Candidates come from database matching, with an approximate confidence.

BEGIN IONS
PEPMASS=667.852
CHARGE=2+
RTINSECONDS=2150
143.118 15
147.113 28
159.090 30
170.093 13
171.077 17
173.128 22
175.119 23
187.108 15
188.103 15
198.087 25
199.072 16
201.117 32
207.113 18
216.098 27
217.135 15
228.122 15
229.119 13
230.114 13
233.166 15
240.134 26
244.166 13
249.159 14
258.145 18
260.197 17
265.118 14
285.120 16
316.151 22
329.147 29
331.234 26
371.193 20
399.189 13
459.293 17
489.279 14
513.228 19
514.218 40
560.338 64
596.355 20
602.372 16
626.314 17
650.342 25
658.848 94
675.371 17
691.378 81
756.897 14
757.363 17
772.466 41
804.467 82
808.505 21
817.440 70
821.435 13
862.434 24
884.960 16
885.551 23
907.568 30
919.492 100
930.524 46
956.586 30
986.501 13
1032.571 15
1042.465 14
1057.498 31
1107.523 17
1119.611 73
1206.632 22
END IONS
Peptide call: QSSLDLMTQALK, probability 99%
PTMs: none
Share of listed intensity explained: 52%
Precursor neutral mass: 1333.689 Da
Order not shown by the fragments: none
Fragment annotation: 147.113: y1 | 188.103: a2 | 198.087: b2-H2O | 199.072: b2-NH3 | 216.098: b2 | 229.119: int(LD) | 230.114: int(TQ) | 260.197: y2 | 285.120: b3-H2O | 316.151: int(SLD) | 331.234: y3 | 399.189: b4-NH3 | 459.293: y4 | 513.228: b5-H2O | 514.218: b5-NH3 | 560.338: y5 | 626.314: b6-H2O | 658.848: p-H2O^2 | 691.378: y6 | 757.363: b7-H2O | 804.467: y7 | 919.492: y8 | 1032.571: y9 | 1057.498: b10-H2O | 1119.611: y10 | 1206.632: y11

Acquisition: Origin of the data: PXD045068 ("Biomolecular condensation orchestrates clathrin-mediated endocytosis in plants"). This sample is of Arabidopsis thaliana origin. Recorded for this sample: strain: PSB-D; material: cell suspension culture. Digestion was done with trypsin. Tandem mass spectra were obtained on Q Exactive.